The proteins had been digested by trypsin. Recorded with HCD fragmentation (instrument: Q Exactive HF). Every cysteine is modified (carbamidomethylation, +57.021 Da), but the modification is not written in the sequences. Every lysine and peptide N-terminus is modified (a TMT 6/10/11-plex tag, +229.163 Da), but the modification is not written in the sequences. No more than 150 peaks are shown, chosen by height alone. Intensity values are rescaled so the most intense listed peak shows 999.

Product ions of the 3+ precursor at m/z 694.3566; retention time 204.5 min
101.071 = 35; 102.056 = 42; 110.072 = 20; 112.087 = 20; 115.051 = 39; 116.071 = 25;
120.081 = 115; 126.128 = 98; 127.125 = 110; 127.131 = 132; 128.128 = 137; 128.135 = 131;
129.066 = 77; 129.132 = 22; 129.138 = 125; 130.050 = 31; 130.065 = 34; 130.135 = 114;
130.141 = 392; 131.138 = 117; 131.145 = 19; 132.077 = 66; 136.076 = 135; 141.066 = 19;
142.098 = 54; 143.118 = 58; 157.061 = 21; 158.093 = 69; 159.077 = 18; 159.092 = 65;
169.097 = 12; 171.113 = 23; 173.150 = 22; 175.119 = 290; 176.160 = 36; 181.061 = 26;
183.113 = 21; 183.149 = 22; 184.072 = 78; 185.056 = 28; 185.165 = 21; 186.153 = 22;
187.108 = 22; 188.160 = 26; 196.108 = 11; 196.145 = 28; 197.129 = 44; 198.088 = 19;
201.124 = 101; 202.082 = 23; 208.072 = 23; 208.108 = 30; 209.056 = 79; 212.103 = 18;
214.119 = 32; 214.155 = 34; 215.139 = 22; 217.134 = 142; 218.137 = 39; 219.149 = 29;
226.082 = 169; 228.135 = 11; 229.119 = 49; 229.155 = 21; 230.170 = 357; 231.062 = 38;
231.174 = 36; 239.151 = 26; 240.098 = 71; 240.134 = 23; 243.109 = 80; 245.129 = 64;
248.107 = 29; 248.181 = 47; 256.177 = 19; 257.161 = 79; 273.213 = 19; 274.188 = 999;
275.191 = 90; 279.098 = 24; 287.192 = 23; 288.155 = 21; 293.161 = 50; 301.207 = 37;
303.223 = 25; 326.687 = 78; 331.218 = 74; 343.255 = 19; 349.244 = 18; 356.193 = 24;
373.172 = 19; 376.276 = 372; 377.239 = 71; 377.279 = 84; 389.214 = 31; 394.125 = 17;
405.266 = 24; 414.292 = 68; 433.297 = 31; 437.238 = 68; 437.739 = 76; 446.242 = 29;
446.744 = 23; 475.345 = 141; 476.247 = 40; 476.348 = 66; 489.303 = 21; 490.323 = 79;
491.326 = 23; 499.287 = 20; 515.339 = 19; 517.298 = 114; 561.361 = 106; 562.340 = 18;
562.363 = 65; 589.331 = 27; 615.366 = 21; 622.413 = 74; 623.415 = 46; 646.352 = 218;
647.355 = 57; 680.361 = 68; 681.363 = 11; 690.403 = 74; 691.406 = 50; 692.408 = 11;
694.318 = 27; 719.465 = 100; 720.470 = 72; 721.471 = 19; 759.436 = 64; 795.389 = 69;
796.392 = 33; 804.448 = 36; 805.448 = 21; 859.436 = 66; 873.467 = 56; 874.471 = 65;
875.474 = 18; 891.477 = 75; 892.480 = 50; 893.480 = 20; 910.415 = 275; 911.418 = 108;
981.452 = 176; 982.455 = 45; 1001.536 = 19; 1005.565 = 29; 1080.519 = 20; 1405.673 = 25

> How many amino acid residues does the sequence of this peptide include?
It contains 16 residues.

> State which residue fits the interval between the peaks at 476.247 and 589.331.
gap=113.084; residue=leucine or isoleucine (L/I); residue mass=113.084

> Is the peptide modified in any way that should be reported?
None.

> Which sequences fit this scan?
TWYDDAVNQLGLSDVR
Estimated confidence: 99%

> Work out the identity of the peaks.
m/z 101.071: imm. Q
m/z 112.087: imm. R-NH3
m/z 126.128: tag reporter
m/z 127.125: tag reporter
m/z 127.131: tag reporter
m/z 128.128: tag reporter
m/z 128.135: tag reporter
m/z 129.132: tag reporter
m/z 129.138: tag reporter
m/z 130.135: tag reporter
m/z 130.141: tag reporter
m/z 131.138: tag reporter
m/z 131.145: tag reporter
m/z 136.076: imm. Y
m/z 158.093: y1-NH3
m/z 159.092: imm. W
m/z 175.119: y1
m/z 230.170: whole tag
m/z 231.174: whole tag 13C
m/z 256.177: y2-H2O
m/z 257.161: y2-NH3
m/z 274.188: y2
m/z 275.191: y2 13C
m/z 303.223: a1
m/z 331.218: b1
m/z 356.193: int. NQL
m/z 373.172: int. GLSD
m/z 389.214: y3
m/z 394.125: int. YDD
m/z 476.247: y4
m/z 489.303: a2
m/z 499.287: b2-H2O
m/z 517.298: b2
m/z 589.331: y5
m/z 646.352: y6
m/z 647.355: y6 13C
m/z 680.361: b3
m/z 681.363: b3 13C
m/z 759.436: y7
m/z 795.389: b4
m/z 796.392: b4 13C
m/z 910.415: b5
m/z 911.418: b5 13C
m/z 981.452: b6
m/z 982.455: b6 13C
m/z 1001.536: y9
m/z 1080.519: b7